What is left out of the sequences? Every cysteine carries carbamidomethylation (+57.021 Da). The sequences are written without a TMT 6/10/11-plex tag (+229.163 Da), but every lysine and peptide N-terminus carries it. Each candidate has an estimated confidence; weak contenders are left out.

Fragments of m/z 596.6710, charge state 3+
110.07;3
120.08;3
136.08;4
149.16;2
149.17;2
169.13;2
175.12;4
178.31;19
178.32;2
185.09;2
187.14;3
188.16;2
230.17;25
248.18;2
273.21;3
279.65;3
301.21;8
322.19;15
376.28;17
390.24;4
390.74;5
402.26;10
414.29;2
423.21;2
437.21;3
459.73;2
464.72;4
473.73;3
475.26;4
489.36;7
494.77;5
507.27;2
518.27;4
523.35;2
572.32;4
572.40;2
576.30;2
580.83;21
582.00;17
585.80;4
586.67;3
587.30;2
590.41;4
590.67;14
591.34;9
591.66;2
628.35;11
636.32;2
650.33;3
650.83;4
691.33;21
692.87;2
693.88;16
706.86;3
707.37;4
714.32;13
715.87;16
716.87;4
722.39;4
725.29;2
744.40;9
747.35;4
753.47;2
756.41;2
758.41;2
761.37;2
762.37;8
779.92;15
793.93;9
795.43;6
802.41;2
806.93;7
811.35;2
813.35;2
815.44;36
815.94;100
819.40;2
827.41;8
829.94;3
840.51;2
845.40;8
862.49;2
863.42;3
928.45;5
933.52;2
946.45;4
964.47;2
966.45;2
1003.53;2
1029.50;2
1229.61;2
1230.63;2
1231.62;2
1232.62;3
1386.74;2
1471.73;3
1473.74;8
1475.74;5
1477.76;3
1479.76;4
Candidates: none found

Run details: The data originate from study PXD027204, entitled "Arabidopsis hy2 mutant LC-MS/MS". This one is from Arabidopsis thaliana. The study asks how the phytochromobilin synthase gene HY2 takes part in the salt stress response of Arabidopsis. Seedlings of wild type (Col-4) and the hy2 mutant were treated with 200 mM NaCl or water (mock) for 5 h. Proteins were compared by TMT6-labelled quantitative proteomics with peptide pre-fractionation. The proteins were cleaved with trypsin. Instrument: Orbitrap Fusion Lumos (fragmentation by HCD).